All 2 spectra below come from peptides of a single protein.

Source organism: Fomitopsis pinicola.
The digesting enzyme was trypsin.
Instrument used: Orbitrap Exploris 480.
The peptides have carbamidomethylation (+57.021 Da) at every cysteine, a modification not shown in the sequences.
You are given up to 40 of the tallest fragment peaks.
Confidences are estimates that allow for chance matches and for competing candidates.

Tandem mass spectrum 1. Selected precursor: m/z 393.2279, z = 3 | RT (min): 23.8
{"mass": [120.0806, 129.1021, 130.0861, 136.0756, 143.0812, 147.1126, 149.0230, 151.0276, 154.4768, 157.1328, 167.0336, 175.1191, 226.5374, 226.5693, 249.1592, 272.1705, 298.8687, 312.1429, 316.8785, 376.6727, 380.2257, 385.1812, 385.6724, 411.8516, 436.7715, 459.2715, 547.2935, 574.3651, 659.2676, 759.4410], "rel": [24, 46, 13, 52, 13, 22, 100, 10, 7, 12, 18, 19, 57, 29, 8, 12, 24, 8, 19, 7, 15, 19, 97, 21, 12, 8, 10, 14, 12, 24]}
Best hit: AAYLGQGLTKR - 0.99
Fragment annotation: 136.0756 imm(Y); 759.4410 y7; 175.1191 y1; 380.2257 y7^2; 574.3651 y5; 143.0812 b2; 436.7715 y8^2

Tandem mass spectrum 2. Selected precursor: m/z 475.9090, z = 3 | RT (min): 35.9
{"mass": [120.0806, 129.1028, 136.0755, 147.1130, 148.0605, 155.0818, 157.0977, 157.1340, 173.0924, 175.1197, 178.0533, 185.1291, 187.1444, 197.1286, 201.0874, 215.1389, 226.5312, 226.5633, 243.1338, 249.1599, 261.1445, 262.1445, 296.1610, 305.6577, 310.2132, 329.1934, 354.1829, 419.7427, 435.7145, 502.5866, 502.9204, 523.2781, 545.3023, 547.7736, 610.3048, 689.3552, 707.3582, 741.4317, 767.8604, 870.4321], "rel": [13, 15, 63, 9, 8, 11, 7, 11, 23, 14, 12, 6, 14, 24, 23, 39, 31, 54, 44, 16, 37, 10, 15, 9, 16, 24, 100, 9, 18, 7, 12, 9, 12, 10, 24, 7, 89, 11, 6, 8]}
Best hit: EALELYPSGHPGR - 0.99
Fragment annotation: 354.1829 y7^2; 707.3582 y7; 136.0755 imm(Y); 243.1338 internal LE; 215.1389 internal LE-CO; 329.1934 y3; 610.3048 y6; 201.0874 b2; 173.0924 a2; 435.7145 y8^2; 296.1610 b3-H2O; 175.1197 y1; 157.1340 internal AL-CO; 155.0818 internal PG; 262.1445 y5^2; 547.7736 y10-H2O^2; 305.6577 y6^2; 523.2781 y5; 870.4321 y8; 689.3552 y7-H2O; 185.1291 internal AL

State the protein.
CHAT domain-containing protein (FOMPIDRAFT_83684, S8FYU5, Fomitopsis schrenkii).

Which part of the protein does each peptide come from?
EALELYPSGHPGR (233-245), AAYLGQGLTKR (592-602).

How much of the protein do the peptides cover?
The protein has 983 residues and they cover 24 of them (2%).